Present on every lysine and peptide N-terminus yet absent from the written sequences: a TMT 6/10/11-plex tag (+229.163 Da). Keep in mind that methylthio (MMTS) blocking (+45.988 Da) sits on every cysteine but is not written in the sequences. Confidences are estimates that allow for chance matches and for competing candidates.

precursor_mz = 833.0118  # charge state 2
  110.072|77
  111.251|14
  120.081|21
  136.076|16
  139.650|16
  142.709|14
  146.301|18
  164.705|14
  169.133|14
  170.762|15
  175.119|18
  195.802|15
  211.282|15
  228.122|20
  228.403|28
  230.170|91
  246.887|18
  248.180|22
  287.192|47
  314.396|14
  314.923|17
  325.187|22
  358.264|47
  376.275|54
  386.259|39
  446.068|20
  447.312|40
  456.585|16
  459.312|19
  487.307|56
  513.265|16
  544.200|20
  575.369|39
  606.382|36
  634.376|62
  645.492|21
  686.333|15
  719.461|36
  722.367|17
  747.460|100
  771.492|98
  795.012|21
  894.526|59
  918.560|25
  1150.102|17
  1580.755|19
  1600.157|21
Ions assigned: 376.275 (y1 +K); 447.312 (y2 +A); 575.369 (y3 +Q); 771.492 (y5 +PV); 918.560 (y6 +F); 287.192 (b1 +G); 386.259 (b2 +V); 487.307 (b3 +T); 634.376 (b4 +F); 747.460 (b5 +L); 894.526 (b6 +F); 358.264 (a2); 459.312 (a3); 606.382 (a4); 719.461 (a5); 325.187 (internal PVQ); 120.081 (immonium F); 230.170 (whole tag)
Putative peptide: GVTFLFPVQAK, almost certain
Modifications: only the fixed ones; Formula: C75[13C]8H131N15[15N]2O18; Bond coverage: 9 of 10; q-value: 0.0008; Protein match: Nucleolar RNA helicase 2 (DDX21, G1SIJ7); Location: 203-213; Order not shown by the fragments: P7-V8

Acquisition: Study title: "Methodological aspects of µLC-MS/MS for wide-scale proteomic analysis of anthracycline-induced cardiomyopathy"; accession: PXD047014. Biological source: Oryctolagus cuniculus. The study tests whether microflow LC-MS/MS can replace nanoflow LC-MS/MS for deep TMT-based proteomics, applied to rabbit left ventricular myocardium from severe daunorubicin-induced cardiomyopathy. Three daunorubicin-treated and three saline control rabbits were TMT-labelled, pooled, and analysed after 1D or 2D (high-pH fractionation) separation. Conditions of this sample: strain: New Zealand White; material: left ventricular myocardium; tmt channels: daunorubicin-treated and saline control, 3 animals each. The protease used was trypsin. The peptide ions were fragmented by HCD; the mass spectrometer was Q Exactive.